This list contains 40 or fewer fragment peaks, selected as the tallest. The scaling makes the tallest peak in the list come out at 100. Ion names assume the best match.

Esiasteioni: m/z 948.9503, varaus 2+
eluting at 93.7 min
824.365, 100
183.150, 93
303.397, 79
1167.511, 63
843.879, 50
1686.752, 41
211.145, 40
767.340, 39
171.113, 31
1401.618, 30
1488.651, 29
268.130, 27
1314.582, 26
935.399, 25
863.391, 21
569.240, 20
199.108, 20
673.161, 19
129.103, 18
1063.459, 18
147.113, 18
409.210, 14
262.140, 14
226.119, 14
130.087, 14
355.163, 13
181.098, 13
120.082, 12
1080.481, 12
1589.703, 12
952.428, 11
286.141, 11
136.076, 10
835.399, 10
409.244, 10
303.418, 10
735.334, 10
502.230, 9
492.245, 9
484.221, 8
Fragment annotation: immonium F = 120.082; y_1-18 = 129.103; y_1-17 = 130.087; y_1 = 147.113; PT-28 internal = 171.113; PT-18 internal = 181.098; a_2 = 183.150; PT internal = 199.108; b_2 = 211.145; y_2 = 262.140; PTS-18 internal = 268.130; PTS internal = 286.141; y_3 = 409.210; b_4 = 409.244; y_4 = 569.240; y_6 = 767.340; y_7 = 824.365; y_15^2+ = 843.879; y_8-17 = 935.399; y_8 = 952.428; y_9-17 = 1063.459; y_9 = 1080.481; y_10 = 1167.511; y_11 = 1314.582; y_12 = 1401.618; y_14 = 1589.703; y_15 = 1686.752
Top hit: PLPTSSFSQQGPTC[+57.0215]FDK
Confidence in the match: 99%
Modifications: carbamidomethylation on C14
Theoretical neutral mass: 1895.8724 Da
Error: +7.2 ppm
Explained intensity: 76%
Cleavages seen: 14 of 16
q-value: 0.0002
From protein: Reactive oxygen species modulator 1 (Dmel\CG6878, Q9VUM2)
Location: 2-18
Order not shown by the fragments: P1-L2, P12-T13

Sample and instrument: The sample under study is from Drosophila melanogaster. Cleaved with trypsin. Fragmentation | HCD.